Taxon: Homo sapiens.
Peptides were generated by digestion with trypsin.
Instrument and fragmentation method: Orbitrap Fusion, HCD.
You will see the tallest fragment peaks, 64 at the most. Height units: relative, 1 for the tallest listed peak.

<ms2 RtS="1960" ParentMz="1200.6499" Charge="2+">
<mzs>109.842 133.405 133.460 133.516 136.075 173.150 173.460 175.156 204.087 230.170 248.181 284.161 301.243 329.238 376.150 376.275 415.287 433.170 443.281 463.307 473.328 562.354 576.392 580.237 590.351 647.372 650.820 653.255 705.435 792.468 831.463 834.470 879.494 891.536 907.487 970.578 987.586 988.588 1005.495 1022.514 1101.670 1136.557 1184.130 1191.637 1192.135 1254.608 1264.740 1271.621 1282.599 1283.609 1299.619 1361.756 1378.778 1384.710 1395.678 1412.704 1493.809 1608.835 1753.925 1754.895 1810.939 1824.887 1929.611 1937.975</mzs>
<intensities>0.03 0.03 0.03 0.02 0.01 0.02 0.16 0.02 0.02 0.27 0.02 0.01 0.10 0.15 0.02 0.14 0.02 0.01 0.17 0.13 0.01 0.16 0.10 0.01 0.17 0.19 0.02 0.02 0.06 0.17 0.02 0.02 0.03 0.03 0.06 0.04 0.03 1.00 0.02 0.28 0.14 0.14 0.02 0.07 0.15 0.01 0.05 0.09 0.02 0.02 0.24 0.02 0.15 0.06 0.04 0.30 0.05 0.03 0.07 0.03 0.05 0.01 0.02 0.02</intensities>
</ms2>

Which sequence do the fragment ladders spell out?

A precursor at m/z 1200.6499 with charge 2+ means a neutral mass of 2399.285 Da.

y series, C-terminal end first, starting from the mass of water plus a proton (19.018):
y1 376.275: +357.257 = K(+229.16)
y2 463.307: +87.032 = S
y3 576.392: +113.085 = L/I
y4 705.435: +129.043 = E
y5 792.468: +87.033 = S
y6 891.536: +99.068 = V
y7 988.588: +97.052 = P
y8 1101.670: +113.082 = L/I
y9 1264.740: +163.070 = Y
y10 1378.778: +114.038 = N
y11 1493.809: +115.031 = D
y13 1753.925: +260.116 = a gap (could be L/I + M(+15.99), or P + Y, in either order)
y14 1810.939: +57.014 = G
Step from the final y ion to the whole peptide (MH+): 589.35 = unidentified residues

Reading from the N-terminal end, the b series starts at a proton (1.007):
b1 329.238: +328.231 = V with the terminal +229.16
b2 443.281: +114.043 = N
b3 590.351: +147.070 = F
b4 647.372: +57.021 = G
b6 907.487: +260.115 = a gap (could be L/I + M(+15.99), or P + Y, in either order)
b7 1022.514: +115.027 = D
b8 1136.557: +114.043 = N
b9 1299.619: +163.062 = Y
b10 1412.704: +113.085 = L/I
b12 1608.835: +196.131 = a gap (could be P + V, in either order)
b(n) 1937.975: +329.140 = unidentified residues
Gap from the last b ion to MH+ - H2O: 444.31 = a gap (could be K(+229.16) + S, in either order)

So far the sequence reads (+229.16)-VNFG[gap 260.115]DNYLPVSELSK(+229.16), with masses in place of the unread parts. L stands for leucine or isoleucine, which have the same mass.

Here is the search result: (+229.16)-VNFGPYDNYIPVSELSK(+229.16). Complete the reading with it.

260.115 = PY (calculated 260.116)
Whole peptide: calculated 2399.278 Da, measured 2399.285.

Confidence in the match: 0.99
Peak assignments:
- 136.075: Imm-Y
- 230.170: tag ion
- 284.161: int(PVS)
- 301.243: a1
- 329.238: b1
- 376.150: int(PYD)
- 376.275: y1
- 415.287: a2
- 433.170: int(GPYD)
- 443.281: b2
- 463.307: y2
- 562.354: a3
- 576.392: y3
- 590.351: b3
- 647.372: b4
- 653.255: int(PYDNY)
- 705.435: y4
- 792.468: y5
- 879.494: a6
- 891.536: y6
- 907.487: b6
- 970.578: y7-H2O
- 988.588: y7
- 1005.495: b7-NH3
- 1022.514: b7
- 1101.670: y8
- 1136.557: b8
- 1191.637: precursor-H2O++
- 1192.135: precursor-NH3++
- 1264.740: y9
- 1271.621: a9
- 1282.599: b9-NH3
- 1283.609: b9-NH3 isotope
- 1299.619: b9
- 1361.756: y10-NH3
- 1378.778: y10
- 1384.710: a10
- 1395.678: b10-NH3
- 1412.704: b10
- 1493.809: y11
- 1608.835: b12
- 1753.925: y13
- 1810.939: y14
- 1824.887: b14
- 1937.975: b15